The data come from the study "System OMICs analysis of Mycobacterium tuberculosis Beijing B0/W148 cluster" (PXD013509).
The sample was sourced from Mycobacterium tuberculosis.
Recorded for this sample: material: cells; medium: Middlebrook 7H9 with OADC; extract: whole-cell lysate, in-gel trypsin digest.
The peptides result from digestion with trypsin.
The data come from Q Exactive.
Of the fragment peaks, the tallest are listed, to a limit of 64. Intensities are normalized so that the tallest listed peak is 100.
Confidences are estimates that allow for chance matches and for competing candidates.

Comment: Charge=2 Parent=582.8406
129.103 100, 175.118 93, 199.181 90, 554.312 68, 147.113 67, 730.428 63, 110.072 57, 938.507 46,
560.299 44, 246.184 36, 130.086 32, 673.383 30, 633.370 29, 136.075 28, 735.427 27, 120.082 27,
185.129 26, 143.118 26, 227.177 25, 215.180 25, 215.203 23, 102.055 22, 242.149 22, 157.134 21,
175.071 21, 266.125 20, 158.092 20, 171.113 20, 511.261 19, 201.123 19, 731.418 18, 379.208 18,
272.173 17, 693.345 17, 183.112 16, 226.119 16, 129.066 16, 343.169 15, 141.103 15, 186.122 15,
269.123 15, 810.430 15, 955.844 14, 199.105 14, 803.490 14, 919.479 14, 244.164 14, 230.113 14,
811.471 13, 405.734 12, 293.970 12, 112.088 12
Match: LIGAHIGQEVK (0.99)
Elemental formula: C52H89N15O15
Calculated monoisotopic mass: 1163.6663 Da
Error: +0.3 ppm
Share of listed intensity explained: 42%
Cleavages seen: 6 of 10
Source protein: ESX-1 secretion system protein EccE1 (eccE1, P9WJE9)
Position in protein: 399-409
Observed mass: 1163.667 Da
Order taken from the database: G3-A4, G7-E9
Marked peaks:
102.055	imm E
110.072	imm H
129.103	y1-H2O
130.086	y1-NH3
147.113	y1
199.181	a2
227.177	b2
242.149	internal IGA
246.184	y2
266.125	internal GAH
379.208	internal IGAH
405.734	y7 2+
560.299	y5
673.383	y6
938.507	y9